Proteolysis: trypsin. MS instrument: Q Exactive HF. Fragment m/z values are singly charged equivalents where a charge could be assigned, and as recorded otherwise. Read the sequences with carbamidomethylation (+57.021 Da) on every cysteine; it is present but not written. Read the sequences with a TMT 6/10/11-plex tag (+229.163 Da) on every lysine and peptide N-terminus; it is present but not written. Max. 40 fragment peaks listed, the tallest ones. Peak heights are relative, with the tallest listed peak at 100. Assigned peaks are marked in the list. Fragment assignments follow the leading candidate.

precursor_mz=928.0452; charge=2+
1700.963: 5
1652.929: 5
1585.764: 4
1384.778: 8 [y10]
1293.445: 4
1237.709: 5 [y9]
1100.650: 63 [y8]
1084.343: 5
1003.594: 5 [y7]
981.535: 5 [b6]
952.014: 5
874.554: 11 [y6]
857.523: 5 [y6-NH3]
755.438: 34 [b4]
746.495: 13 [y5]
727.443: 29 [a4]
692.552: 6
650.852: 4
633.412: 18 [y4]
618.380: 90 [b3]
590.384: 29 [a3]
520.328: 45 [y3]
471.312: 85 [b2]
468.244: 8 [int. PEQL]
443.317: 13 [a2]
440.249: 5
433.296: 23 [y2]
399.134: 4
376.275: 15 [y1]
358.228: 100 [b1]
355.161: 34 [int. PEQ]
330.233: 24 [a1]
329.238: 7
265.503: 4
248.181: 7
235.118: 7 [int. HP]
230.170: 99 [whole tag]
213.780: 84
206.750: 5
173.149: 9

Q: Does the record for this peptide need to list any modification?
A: No, none to report.

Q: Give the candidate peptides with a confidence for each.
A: QLFHPEQLISGK, 99%